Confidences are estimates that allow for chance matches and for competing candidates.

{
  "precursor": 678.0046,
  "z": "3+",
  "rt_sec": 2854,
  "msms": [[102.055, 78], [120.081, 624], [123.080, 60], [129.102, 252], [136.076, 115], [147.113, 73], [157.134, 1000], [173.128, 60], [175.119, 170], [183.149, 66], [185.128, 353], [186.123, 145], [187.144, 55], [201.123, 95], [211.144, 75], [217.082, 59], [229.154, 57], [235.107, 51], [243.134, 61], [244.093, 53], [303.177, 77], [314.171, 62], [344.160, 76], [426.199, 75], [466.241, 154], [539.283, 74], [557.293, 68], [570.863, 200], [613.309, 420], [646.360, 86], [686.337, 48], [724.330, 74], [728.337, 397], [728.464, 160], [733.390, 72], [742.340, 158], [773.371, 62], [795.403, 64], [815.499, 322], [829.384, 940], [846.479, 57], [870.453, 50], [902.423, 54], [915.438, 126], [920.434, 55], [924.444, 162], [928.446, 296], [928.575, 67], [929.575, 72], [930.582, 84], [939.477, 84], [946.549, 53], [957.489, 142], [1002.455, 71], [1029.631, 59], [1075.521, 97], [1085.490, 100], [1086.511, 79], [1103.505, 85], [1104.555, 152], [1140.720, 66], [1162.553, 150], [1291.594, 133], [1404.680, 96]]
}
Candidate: AIEEGKLESFVTDFYQR
Posterior probability: 99%
Modified residues: none
Elemental formula: C92H138N22O30
Monoisotopic mass: 2030.9949 Da
Precursor error: -1.5 ppm
Explained intensity: 68%
Bonds covered: 14 of 16
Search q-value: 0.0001
Stretches of unproven order: A1-I2, G5-K6
Annotated peaks:
175.119  y(1)+ +R
303.177  y(2)+ +Q
466.241  y(3)+ +Y
613.309  y(4)+ +F
728.337  y(5)+ +D
829.384  y(6)+ +T
928.446  y(7)+ +V
1075.521  y(8)+ +F
1162.553  y(9)+ +S
1291.594  y(10)+ +E
1404.680  y(11)+ +L
795.403  y(13)++ +GK
924.444  y(15)++ +EE
185.128  b(2)+ +AI
314.171  b(3)+ +E
870.453  b(8)+
957.489  b(9)+ +S
1104.555  b(10)+ +F
915.438  y(15)-H2O++
939.477  b(9)-H2O+
157.134  a(2)+
173.128  int(VT-CO)
186.123  int(GK)
201.123  int(VT)
217.082  int(ES)
235.107  int(SF)
243.134  int(IE)
102.055  Imm-E
120.081  Imm-F
136.076  Imm-Y

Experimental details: The digesting enzyme was trypsin. Acquired on Orbitrap Exploris 480 with HCD.